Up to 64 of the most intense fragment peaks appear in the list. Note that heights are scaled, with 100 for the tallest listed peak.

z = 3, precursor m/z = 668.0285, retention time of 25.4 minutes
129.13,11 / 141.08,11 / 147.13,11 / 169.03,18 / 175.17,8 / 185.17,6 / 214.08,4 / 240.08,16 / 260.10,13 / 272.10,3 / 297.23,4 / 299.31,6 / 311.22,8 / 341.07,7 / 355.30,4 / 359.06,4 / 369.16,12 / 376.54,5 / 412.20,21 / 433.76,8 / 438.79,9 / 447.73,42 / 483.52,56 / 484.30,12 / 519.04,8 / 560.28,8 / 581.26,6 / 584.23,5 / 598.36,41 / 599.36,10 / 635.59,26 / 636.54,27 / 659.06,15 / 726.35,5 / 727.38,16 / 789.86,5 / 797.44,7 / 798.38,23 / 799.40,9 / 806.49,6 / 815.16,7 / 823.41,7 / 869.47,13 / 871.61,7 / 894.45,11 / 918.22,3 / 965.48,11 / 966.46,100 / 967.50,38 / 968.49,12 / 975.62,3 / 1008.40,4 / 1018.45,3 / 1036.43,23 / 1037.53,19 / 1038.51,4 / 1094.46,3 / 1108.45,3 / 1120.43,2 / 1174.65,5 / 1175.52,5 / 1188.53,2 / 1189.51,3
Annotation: {"175.17": "y1 +R", "598.36": "y6", "727.38": "y7 +Q[Deamidated]", "798.38": "y8 +A", "869.47": "y9 +A", "966.46": "y10 +P", "1108.45": "y12 +AA", "169.03": "b2 +AP", "240.08": "b3 +A", "584.23": "b6 +KES", "823.41": "b9 +APA", "894.45": "b10 +A", "447.73": "b10++", "965.48": "b11 +A", "483.52": "b11++", "1036.43": "b12 +A", "1018.45": "b12-H2O", "141.08": "a2", "412.20": "y4-H2O or b9++", "519.04": "b12++ or y11++", "599.36": "y6 M+1", "799.40": "y8 M+1", "967.50": "y10 M+1"}
Match: APAKESAPAAAAPAAQ[Deamidated]PALAAR
How sure: 98%
PTMs: deamidation on Q16; Monoisotopic mass: 2001.0643 Da; Precursor error: -0.3 ppm; Bonds covered: 12 of 21; Measured neutral mass: 2001.064 Da

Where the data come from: The digestion used trypsin. Fragment spectra were generated by HCD and measured on Orbitrap Fusion. Fragment m/z values are accurate only to about 0.5.